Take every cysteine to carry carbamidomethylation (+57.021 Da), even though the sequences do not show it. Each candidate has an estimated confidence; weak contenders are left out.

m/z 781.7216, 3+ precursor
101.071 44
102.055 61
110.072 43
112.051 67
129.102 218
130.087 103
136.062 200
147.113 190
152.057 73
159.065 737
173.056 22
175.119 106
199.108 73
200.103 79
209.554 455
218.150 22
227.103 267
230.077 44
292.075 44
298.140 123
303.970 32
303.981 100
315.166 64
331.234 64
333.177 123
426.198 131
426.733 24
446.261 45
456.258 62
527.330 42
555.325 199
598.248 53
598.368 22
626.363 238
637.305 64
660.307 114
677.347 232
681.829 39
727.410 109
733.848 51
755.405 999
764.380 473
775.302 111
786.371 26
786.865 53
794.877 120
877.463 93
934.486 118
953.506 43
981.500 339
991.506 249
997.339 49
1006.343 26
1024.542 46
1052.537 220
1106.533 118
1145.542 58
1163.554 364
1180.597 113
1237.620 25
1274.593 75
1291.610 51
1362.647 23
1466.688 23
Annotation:
y1	147.113
y3	333.177
y4	446.261
y7	677.347
y8	764.380
y9	877.463
y10	934.486
y11	991.506
y12	1106.533
y13	1163.554
y14	1291.610
y15	1362.647
y15(2+)	681.829
y17(2+)	794.877
b4	456.258
b5	555.325
b6	626.363
b7	755.405
b8(2+)	426.733
b9	981.500
b10	1052.537
b11	1180.597
b12	1237.620
b15	1466.688
b15(2+)	733.848
y1-H2O	129.102
y1-NH3	130.087
y3-H2O	315.166
y13-H2O	1145.542
y14-NH3	1274.593
y14-H2O(2+)	637.305
y17-NH3(2+)	786.371
a5	527.330
a6	598.368
a7	727.410
a9	953.506
a10	1024.542
int GD	173.056
int EP-CO	199.108
int AQ	200.103
int EP	227.103
int GDG	230.077
int AEP	298.140
int PEAQ	426.198
int PEAQGD	598.248
immonium Q	101.071
immonium E	102.055
Peptide matches:
* REGLVAEPEAQGDGGLSGSSLGEK | 99%
PTMs: none; Theoretical neutral mass: 2342.1350 Da; Intensity explained: 73%; Cleavages seen: 17 of 23; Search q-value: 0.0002; Source protein: Proline-rich coiled-coil 2B (Prrc2b, F8WHT3); Location: 1400-1423; Organism: Mus musculus; Precursor neutral mass: 2342.143 Da

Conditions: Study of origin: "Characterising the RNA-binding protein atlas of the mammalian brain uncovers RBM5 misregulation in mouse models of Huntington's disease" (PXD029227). The origin of the sample is Mus musculus. Sample details: material: brain hemisphere dissociated cells; genotype: wild type (R6/2 littermate); treatment: UV cross-linked (254 nm); extract: oligo(dT) pull-down of RNA-bound peptides; method: Q Exactive HF, C18 nanoLC, DDA. enzyme=trypsin. Peptides were fragmented with HCD.